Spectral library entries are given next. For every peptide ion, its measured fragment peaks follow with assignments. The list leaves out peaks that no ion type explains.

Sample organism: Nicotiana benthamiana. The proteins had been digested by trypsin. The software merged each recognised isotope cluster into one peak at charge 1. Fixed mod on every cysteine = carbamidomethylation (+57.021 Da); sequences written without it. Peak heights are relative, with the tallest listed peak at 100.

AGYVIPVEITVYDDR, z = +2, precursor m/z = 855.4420
Mz=136.076; intensity=10.3; ion=imm Y
Mz=169.133; intensity=2.2; ion=internal PV-CO
Mz=175.119; intensity=4.3; ion=y1
Mz=197.128; intensity=2.6; ion=internal PV
Mz=235.144; intensity=1.7; ion=internal YV-CO
Mz=263.136; intensity=2.0; ion=internal YV
Mz=290.146; intensity=3.9; ion=y2
Mz=292.129; intensity=21.3; ion=b3
Mz=320.160; intensity=2.4; ion=internal GYV
Mz=326.170; intensity=1.5; ion=internal PVE
Mz=363.203; intensity=11.8; ion=a4
Mz=391.197; intensity=23.7; ion=b4
Mz=476.287; intensity=4.8; ion=a5
Mz=504.281; intensity=3.1; ion=b5
Mz=568.235; intensity=1.5; ion=y4
Mz=768.353; intensity=3.6; ion=y6
Mz=881.437; intensity=2.9; ion=y7
Mz=1010.477; intensity=4.6; ion=y8
Mz=1109.554; intensity=2.4; ion=y9
Mz=1206.599; intensity=100.0; ion=y10
Mz=1319.684; intensity=10.0; ion=y11
Mz=1418.755; intensity=1.7; ion=y12
How sure: confident, 99%